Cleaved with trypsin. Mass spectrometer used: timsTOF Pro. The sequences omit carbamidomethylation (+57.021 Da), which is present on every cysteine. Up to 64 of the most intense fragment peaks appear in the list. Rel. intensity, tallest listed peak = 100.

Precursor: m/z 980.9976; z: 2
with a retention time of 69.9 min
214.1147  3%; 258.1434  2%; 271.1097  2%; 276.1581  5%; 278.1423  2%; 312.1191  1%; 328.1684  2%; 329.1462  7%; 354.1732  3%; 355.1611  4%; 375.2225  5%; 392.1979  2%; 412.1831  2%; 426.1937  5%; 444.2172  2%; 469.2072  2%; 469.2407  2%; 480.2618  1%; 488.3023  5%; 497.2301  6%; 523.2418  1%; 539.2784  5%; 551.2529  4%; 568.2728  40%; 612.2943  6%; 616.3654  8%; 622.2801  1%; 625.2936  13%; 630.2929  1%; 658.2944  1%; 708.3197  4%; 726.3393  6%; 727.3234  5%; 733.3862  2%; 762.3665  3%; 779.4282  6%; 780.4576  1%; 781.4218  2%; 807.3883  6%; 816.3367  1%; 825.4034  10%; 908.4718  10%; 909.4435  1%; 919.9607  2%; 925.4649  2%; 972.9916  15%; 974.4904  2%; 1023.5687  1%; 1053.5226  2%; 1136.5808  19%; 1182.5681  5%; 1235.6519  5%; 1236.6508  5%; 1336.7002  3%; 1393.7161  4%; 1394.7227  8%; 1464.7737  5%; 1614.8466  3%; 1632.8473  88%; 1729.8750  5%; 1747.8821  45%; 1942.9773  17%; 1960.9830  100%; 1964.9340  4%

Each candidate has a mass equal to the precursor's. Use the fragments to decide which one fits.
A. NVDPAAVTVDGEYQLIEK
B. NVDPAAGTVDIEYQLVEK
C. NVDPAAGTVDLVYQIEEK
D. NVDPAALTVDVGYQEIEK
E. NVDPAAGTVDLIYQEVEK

Answer: B

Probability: 0.99
Labelled peaks: b2 at 214.1147; y2-H2O at 258.1434; y2 at 276.1581; b3-NH3 at 312.1191; b3 at 329.1462; int(DPAA) at 355.1611; y3 at 375.2225; b4 at 426.1937; a5 at 469.2407; y4 at 488.3023; b5 at 497.2301; b6-NH3 at 551.2529; b6 at 568.2728; y5 at 616.3654; b7 at 625.2936; b8-H2O at 708.3197; b8 at 726.3393; y6 at 779.4282; b9-H2O at 807.3883; b9 at 825.4034; y7 at 908.4718; b11 at 1053.5226; y9 at 1136.5808; b12 at 1182.5681; y10 at 1235.6519; y10 13C at 1236.6508; y11 at 1336.7002; y12 at 1393.7161; y13 at 1464.7737; y15-H2O at 1614.8466; y15 at 1632.8473; y16-H2O at 1729.8750; y16 at 1747.8821; prec at 1960.9830